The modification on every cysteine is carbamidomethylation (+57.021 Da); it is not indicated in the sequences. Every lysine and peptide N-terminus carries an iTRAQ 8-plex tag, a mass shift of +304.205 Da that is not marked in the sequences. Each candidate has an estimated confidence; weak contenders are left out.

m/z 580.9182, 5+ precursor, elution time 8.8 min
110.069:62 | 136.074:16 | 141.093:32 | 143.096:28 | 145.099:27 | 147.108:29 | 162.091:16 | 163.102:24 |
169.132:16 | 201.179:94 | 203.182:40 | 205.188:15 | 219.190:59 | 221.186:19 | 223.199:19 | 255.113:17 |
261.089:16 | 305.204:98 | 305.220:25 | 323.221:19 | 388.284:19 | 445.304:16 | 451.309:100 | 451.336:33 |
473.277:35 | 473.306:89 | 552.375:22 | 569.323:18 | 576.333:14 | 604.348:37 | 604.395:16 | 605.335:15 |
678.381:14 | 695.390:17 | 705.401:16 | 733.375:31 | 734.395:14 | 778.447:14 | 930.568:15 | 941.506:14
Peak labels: 110.069 -> imm(H), 136.074 -> imm(Y), 445.304 -> a2, 451.309 -> y1, 473.306 -> b2, 552.375 -> y2, 604.348 -> b3, 605.335 -> y11+++, 733.375 -> b4, 941.506 -> b12-H2O++
Shortlist:
1. PAMETPVGNKHEAYAGSTK (confidence 35%)
2. something unlisted (confidence 65%)
Neutral mass: 2899.555 Da

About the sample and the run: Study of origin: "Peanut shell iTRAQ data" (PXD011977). This sample is of Arachis hypogaea origin. The sample: run type: fraction series; material: shell; extract: high-pH reversed-phase peptide fraction; itraq channels: mixed treatment conditions. Protein digestion was performed with trypsin. Acquisition instrument: TripleTOF 5600.